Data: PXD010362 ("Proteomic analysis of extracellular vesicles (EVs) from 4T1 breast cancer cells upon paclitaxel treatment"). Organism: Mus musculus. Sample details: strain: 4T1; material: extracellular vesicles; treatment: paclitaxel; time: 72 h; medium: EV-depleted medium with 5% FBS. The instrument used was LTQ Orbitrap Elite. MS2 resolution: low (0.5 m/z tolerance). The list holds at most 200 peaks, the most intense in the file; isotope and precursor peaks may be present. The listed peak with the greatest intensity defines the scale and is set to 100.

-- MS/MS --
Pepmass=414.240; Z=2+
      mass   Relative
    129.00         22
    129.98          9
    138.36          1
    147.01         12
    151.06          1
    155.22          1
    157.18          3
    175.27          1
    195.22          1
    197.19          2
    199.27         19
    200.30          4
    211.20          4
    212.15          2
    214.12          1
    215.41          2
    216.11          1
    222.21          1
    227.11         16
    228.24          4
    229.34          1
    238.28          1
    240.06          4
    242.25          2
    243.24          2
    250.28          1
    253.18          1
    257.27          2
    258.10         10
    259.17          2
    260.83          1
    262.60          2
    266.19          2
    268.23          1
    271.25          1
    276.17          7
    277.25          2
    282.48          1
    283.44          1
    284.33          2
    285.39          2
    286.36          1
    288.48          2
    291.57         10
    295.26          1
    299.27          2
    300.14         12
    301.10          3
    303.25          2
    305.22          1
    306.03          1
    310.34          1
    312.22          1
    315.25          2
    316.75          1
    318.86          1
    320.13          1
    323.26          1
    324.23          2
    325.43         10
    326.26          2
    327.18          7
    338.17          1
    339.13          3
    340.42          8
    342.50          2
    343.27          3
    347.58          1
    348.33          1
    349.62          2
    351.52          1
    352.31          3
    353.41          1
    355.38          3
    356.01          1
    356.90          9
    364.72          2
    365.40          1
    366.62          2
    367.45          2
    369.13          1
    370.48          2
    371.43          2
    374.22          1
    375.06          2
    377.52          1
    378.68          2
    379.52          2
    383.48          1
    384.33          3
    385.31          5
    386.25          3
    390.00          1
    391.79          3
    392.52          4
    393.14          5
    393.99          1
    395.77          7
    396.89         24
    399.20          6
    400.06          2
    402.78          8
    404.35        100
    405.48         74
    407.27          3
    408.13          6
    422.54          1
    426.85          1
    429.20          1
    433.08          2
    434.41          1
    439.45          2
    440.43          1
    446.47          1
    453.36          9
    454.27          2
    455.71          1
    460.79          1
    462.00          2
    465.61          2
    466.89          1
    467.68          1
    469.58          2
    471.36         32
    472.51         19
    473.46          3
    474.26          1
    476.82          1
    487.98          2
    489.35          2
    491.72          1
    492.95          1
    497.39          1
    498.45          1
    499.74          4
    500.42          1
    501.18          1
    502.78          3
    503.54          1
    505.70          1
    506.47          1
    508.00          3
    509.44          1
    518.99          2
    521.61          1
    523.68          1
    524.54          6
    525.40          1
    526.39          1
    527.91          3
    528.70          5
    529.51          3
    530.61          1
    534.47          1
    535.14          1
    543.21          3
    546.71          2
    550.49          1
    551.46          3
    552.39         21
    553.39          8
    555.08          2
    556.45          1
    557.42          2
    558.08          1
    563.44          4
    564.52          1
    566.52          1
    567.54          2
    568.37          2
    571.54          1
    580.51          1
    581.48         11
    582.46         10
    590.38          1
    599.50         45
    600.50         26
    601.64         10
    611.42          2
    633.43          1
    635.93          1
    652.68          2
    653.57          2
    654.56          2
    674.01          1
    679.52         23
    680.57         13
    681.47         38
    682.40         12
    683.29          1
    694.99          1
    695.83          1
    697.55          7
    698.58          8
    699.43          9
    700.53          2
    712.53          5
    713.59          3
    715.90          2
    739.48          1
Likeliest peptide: [Acetyl]-RTVPGGAK [0.50]; or ARGPGLEK [0.10]; or none of these [0.40]
More than one peptide fits the precursor and some of the fragments.
Neutral mass: 826.465 Da
Matched peaks, taking the likeliest candidate: b7 = 681.47 | b1 = 199.27 | b2 = 300.14 | y1 = 147.01 | b7 13C = 682.40 | y3-NH3 = 258.10 | b3 = 399.20 | b3 13C = 400.06